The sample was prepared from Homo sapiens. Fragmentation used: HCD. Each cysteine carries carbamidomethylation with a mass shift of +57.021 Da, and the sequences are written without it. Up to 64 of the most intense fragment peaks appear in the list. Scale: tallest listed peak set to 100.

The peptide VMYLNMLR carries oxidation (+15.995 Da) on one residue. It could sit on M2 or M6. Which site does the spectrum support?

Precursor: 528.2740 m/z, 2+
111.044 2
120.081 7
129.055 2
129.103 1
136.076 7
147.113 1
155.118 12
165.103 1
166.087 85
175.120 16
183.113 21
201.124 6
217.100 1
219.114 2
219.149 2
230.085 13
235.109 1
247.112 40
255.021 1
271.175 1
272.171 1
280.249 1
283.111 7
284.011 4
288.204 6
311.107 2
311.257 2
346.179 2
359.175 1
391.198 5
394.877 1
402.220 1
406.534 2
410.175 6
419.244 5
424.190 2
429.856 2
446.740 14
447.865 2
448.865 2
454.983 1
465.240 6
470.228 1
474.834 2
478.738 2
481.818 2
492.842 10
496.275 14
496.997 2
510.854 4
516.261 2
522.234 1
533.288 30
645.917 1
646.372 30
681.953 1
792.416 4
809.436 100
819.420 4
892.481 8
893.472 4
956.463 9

M2 fits b2 at 247.112, y5 at 646.372 and y6 at 809.436; the alternative, M6, fails to. Site = M2; peptide = VM[Oxidation]YLNMLR.

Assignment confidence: 99%
Peak identities: immonium Y (136.076), y1 (175.120), b2-CH4SO (183.113), a2 (219.114), b2 (247.112), y2-NH3 (271.175), internal-M[Oxidation]Y-CO (283.111), y2 (288.204), internal-M[Oxidation]Y (311.107), b3-CH4SO (346.179), internal-LNM (359.175), internal-YLN (391.198), y3-NH3 (402.220), b3 (410.175), y3 (419.244), internal-M[Oxidation]YL (424.190), y7-CH4SO++ (446.740), y7-NH3++ (470.228), y7++ (478.738), prec-CH4SO++ (496.275), y4-NH3 (516.261), y4 (533.288), y5 (646.372), y6-NH3 (792.416), y6 (809.436), y7 (956.463)